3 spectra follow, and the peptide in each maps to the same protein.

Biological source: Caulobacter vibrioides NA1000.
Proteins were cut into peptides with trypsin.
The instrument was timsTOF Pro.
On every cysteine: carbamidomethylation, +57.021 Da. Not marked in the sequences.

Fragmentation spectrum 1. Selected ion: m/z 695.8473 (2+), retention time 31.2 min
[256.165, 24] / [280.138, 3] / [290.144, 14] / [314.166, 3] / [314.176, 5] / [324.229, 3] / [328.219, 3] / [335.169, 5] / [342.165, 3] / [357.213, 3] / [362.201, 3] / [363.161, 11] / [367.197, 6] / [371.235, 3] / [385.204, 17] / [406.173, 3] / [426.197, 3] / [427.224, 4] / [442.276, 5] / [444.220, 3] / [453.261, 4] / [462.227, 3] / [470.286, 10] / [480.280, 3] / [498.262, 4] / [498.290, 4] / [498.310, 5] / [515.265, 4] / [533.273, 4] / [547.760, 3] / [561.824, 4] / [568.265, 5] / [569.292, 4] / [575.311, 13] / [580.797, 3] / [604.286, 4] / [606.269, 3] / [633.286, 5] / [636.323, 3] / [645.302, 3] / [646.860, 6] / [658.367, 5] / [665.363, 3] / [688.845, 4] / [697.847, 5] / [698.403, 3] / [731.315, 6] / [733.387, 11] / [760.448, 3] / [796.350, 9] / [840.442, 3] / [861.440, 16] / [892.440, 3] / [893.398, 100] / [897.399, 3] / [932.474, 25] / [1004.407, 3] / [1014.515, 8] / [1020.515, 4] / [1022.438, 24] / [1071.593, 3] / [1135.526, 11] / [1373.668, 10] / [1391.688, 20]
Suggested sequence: LAALEPYQ(deam)VDDR - 0.95
Peak assignments: 256.165 is b3, 290.144 is y2, 385.204 is internal AALE, 480.280 is b5-H2O, 498.290 is b5, 568.265 is y9++, 633.286 is y5, 796.350 is y6, 893.398 is y7, 1022.438 is y8, 1135.526 is y9

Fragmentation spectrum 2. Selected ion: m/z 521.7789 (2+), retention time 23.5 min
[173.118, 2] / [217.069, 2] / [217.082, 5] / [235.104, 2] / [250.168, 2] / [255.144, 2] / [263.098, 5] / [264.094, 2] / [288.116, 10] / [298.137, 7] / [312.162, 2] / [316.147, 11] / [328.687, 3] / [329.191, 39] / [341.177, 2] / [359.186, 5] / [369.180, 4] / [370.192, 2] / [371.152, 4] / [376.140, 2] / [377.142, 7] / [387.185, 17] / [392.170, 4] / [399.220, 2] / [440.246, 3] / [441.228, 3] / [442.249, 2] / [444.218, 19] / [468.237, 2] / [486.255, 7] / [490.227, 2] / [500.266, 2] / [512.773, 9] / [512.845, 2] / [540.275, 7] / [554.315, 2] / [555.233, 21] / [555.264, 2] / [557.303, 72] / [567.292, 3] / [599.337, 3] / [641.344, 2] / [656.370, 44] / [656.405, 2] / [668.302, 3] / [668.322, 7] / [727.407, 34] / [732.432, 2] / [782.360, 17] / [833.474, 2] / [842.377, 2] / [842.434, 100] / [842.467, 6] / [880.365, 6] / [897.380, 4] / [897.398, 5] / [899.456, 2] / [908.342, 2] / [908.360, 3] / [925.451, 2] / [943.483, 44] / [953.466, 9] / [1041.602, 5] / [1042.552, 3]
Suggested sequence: VTDAVLDGPR - 0.99
Peak assignments: 217.082 is internal TD, 255.144 is y2-NH3, 288.116 is internal TDA, 298.137 is b3-H2O, 312.162 is y3-NH3, 316.147 is b3, 328.687 is y6++, 329.191 is y3, 369.180 is b4-H2O, 387.185 is b4, 399.220 is internal DAVL, 444.218 is y4, 486.255 is b5, 512.773 is precursor-H2O++, 540.275 is y5-NH3, 557.303 is y5, 599.337 is b6, 656.370 is y6, 727.407 is y7, 842.434 is y8, 943.483 is y9, 1042.552 is precursor

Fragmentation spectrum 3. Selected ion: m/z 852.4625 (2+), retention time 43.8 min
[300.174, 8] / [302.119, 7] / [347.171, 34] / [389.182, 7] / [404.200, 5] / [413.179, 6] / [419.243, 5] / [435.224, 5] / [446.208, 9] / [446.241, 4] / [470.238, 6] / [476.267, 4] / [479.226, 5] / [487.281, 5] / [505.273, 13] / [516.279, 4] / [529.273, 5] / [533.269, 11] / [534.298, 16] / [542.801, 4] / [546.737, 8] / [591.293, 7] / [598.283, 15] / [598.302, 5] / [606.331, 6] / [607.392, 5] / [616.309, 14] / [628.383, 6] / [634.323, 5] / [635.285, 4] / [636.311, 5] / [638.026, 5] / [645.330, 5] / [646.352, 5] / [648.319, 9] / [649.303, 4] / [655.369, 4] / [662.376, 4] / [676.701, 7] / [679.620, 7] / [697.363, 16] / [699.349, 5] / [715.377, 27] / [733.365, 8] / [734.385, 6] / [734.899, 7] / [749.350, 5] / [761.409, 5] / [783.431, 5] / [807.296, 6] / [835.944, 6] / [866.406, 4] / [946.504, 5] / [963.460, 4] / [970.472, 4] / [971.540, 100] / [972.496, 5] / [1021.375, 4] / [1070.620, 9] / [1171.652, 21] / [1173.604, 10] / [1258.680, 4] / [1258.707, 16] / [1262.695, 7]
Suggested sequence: FAQVSTVPIIN(deam)GLTDK - 0.95
Peak assignments: 347.171 is b3, 446.241 is b4, 476.267 is y4, 505.273 is a5, 533.269 is b5, 616.309 is b6-H2O, 634.323 is b6, 648.319 is y6, 715.377 is b7-H2O, 734.899 is y14-NH3++, 761.409 is y7, 971.540 is y9, 1070.620 is y10, 1171.652 is b11, 1258.680 is y12

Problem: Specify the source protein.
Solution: Ornithine carbamoyltransferase (argF, Q9A653).

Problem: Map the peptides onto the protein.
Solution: FAQVSTVPIINGLTDK (120-135), LAALEPYQVDDR (242-253), VTDAVLDGPR (276-285).

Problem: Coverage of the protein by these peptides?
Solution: covered=38; length=311 residues; coverage=12%